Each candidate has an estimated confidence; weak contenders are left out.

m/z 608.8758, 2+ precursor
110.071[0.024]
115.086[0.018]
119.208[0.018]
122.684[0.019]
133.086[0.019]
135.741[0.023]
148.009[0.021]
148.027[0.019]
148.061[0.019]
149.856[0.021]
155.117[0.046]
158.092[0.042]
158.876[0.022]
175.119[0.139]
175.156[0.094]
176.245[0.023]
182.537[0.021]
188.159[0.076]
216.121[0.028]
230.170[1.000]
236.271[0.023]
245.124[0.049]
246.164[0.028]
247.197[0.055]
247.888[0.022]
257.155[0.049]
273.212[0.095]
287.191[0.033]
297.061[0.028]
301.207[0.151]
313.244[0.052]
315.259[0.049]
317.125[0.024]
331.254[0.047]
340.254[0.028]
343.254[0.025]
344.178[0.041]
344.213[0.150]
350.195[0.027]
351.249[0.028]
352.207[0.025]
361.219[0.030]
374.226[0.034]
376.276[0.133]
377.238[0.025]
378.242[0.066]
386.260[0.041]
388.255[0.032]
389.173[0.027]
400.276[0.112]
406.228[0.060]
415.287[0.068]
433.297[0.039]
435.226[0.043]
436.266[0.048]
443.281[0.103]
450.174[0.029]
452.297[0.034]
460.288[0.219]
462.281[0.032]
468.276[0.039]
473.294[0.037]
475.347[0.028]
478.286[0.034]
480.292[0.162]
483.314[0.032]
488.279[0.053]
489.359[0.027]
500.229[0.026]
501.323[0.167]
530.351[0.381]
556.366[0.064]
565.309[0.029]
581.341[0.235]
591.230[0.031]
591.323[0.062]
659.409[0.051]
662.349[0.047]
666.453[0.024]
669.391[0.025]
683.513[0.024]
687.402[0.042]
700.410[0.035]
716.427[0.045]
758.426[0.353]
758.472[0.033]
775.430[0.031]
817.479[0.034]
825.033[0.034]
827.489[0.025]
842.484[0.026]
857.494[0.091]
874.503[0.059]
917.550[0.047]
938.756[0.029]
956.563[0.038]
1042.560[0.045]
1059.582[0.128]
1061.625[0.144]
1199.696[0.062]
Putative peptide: (tmt)-AVTWPGK(tmt) (confident)
Modifications: a TMT 6/10/11-plex tag on the N-terminus and a TMT 6/10/11-plex tag on K7
Elemental formula: C52[13C]8H95N11[15N]2O13
Error: -0.9 ppm
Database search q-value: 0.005
Protein match: Nesprin-2 (Syne2, Q6ZWQ0)
Position in protein: 4579-4585
Species: Mus musculus
Measured neutral mass: 1215.737 Da
Stretches of unproven order: none
Peak assignments:
| m/z | ion |
|---|---|
| 230.170 | whole tag |
| 530.351 | y3 |
| 501.323 | b3 |
| 301.207 | b1 |
| 376.276 | y1 |
| 400.276 | b2 |
| 273.212 | a1 |
| 415.287 | y2-H2O |
| 659.409 | a4 |
| 716.427 | y4 |
| 687.402 | b4 |
| 433.297 | y2 |
| 817.479 | y5 |
| 483.314 | b3-H2O |
| 669.391 | b4-H2O |

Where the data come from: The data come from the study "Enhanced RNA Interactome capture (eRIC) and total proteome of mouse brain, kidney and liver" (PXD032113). The sample was obtained from Mus musculus. Experimental condition: strain: C57BL/6J; genotype: wild type. The peptides come from proteins digested with trypsin. MS used: Orbitrap Fusion Lumos.